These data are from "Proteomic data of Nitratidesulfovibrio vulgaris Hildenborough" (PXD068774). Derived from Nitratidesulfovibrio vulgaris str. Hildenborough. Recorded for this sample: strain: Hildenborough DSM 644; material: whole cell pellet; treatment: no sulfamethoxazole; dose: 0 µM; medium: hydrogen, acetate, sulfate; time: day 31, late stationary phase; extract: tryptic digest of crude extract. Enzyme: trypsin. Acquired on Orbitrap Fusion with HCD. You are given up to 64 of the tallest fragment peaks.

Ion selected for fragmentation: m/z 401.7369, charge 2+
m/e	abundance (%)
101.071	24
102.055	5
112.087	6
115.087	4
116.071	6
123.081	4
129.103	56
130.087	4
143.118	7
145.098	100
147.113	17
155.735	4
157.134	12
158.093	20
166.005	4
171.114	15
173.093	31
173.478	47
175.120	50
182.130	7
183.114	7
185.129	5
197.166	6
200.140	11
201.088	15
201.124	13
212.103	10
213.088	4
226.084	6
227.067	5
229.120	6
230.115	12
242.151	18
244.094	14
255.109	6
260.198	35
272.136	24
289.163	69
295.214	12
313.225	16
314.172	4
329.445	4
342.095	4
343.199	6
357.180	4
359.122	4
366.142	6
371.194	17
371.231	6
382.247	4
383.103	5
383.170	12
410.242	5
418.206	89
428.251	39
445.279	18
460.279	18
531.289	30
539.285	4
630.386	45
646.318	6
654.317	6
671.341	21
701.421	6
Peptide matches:
1. TAGLAELK | very strong, 99%
Modified residues: none
Precursor error: -0.5 ppm
Explained intensity: 36%
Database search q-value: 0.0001
Source protein: Elongation factor Ts (tsf, Q72DQ6)
Species: Nitratidesulfovibrio vulgaris
Observed mass: 801.459 Da
Explained peaks: 145.098 = a2, 129.103 = y1-H2O, 630.386 = y6, 260.198 = y2, 173.093 = b2, 460.279 = y4, 242.151 = int(AGL), 371.194 = int(GLAE), 147.113 = y1, 230.115 = b3, 212.103 = b3-H2O, 701.421 = y7, 343.199 = b4, 371.231 = y3-H2O, 102.055 = imm(E), 130.087 = y1-NH3, 314.172 = int(LAE)
Looks chimeric with: KALDQDIENR (3+), giving 175.120 = y1, 200.140 = b2, 289.163 = y2, 313.225 = b3, 418.206 = y3, 428.251 = b4, 531.289 = y4, 646.318 = y5, 671.341 = b6